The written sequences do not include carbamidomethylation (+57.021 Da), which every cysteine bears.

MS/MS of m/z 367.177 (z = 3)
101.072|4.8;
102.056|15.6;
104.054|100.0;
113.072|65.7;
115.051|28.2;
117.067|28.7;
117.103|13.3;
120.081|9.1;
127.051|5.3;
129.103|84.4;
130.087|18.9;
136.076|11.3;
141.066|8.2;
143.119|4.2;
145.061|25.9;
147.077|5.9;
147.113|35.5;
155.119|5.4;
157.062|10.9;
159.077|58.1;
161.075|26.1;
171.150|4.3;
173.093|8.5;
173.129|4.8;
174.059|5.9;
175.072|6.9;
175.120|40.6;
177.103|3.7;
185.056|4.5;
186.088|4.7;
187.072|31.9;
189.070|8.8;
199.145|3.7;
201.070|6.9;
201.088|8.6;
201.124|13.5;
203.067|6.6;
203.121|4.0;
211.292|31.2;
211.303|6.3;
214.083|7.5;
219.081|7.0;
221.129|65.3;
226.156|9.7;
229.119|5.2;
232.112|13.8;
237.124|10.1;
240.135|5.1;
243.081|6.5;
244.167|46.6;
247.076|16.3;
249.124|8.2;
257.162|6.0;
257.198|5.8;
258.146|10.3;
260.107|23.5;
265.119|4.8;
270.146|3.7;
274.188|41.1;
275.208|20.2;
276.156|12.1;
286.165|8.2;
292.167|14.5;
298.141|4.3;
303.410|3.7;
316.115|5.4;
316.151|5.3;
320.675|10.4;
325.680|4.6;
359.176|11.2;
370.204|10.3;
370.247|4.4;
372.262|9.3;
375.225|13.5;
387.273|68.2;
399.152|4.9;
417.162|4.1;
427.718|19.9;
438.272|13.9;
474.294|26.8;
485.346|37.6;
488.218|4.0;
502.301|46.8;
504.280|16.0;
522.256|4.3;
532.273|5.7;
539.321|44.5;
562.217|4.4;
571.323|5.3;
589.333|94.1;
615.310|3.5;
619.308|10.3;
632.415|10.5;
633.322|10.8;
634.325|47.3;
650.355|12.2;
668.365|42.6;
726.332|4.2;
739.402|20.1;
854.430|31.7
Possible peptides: {"GGMDAETYKK": "confident"}
Mods: none; Elemental formula: C46H74N12O17S; Intensity explained: 30%; Cleavages seen: 8 of 9; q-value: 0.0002; Neutral mass: 1098.509 Da; Residues the ladder does not order: none
Matched peaks:
147.11 y1
275.21 y2
438.27 y3
539.32 y4
668.37 y5
739.40 y6
370.20 y6++
854.43 y7
427.72 y7++
115.05 b2
129.10 y1-H2O
130.09 y1-NH3
257.20 y2-H2O
650.36 y5-H2O
325.68 y5-H2O++
316.12 DAE internal
417.16 DAET internal
522.26 ETYK internal
102.06 imm E
104.05 imm M
136.08 imm Y

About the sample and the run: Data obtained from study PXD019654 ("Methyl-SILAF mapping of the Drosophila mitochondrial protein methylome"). Species sampled: Drosophila melanogaster. The enzyme used for digestion was trypsin. The technique used to fragment the peptides was HCD.